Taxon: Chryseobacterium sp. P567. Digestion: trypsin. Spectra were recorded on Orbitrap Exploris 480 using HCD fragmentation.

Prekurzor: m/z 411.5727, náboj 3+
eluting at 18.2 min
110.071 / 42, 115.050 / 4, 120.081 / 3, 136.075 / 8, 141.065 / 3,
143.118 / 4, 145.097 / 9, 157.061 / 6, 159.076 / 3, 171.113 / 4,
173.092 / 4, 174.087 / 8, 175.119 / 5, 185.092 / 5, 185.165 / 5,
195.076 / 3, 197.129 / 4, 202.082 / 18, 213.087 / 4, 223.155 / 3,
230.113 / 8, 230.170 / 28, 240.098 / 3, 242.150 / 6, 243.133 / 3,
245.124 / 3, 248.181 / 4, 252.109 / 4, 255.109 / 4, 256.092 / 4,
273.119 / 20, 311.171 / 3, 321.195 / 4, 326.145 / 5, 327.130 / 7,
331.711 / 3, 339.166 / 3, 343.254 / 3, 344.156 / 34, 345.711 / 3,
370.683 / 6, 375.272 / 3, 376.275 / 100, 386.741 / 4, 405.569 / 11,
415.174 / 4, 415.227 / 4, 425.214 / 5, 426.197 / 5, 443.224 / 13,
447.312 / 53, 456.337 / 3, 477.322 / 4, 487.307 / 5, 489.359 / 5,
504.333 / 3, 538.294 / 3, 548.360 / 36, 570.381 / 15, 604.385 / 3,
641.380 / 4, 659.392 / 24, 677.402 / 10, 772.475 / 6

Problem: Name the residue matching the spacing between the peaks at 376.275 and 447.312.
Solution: A difference of 71.037 is observed; it matches alanine (A), residue mass 71.037.

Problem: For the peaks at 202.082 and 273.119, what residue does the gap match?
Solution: Gap of 71.037 observed, consistent with residue mass 71.037 for alanine (A).

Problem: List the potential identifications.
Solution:
  NSAAVIETAK[TMT6plex], firm

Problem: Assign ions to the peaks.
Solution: 376.28 -> y1, 447.31 -> y2, 548.36 -> y3, 344.16 -> b4, 230.17 -> whole tag, 659.39 -> y4-H2O, 273.12 -> b3, 202.08 -> b2, 443.22 -> b5, 405.57 -> precursor-H2O^3+, 677.40 -> y4, 145.10 -> int TA-CO, 174.09 -> a2, 230.11 -> int SAA, 327.13 -> b4-NH3, 772.48 -> y5-H2O, 242.15 -> int AAV, 425.21 -> b5-H2O, 426.20 -> b5-NH3, 326.15 -> b4-H2O, 143.12 -> int AV-CO, 255.11 -> b3-H2O, 256.09 -> b3-NH3, 171.11 -> int AV, 415.23 -> a5, 173.09 -> int TA, 386.74 -> y5-H2O^2+, 538.29 -> b6-H2O, 159.08 -> int SA, 243.13 -> int IE, 245.12 -> a3, 141.07 -> int SA-H2O